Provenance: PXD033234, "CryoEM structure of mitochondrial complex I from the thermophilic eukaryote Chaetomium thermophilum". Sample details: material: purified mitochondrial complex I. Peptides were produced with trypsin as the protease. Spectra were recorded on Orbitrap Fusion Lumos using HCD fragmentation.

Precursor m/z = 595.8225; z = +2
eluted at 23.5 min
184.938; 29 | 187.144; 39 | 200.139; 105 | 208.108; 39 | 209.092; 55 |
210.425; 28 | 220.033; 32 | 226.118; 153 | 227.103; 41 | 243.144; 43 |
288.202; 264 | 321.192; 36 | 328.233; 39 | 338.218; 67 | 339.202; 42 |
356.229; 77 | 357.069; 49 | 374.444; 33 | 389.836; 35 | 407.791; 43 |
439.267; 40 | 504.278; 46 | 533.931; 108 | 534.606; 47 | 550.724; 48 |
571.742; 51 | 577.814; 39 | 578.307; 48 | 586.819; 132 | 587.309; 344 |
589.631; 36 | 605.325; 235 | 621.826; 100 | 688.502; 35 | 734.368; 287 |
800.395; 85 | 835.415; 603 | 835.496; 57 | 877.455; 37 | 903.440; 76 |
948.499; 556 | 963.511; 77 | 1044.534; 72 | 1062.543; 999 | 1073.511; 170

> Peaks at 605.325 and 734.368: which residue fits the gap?
Measured gap 129.043 versus residue mass 129.043: a match to glutamate (E).

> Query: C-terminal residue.
Residue: arginine (R).

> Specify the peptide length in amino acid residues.
Peptide length = 10 residues.

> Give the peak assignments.
226.118 b2-NH3, 243.144 b2, 288.202 y2, 328.233 a3, 338.218 b3-H2O, 339.202 b3-NH3, 356.229 b3, 439.267 b4-H2O, 504.278 y4, 586.819 p-H2O(2+), 587.309 p-NH3(2+), 605.325 y5, 734.368 y6, 835.415 y7, 903.440 b8, 948.499 y8, 1044.534 y9-H2O, 1062.543 y9

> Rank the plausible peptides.
KNLTETSEIR
Reliability: 99%

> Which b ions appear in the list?
b2, b3 and b8.

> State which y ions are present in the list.
y2, y4, y5, y6, y7, y8 and y9.

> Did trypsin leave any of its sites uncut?
The number of missed sites is 1: after K1.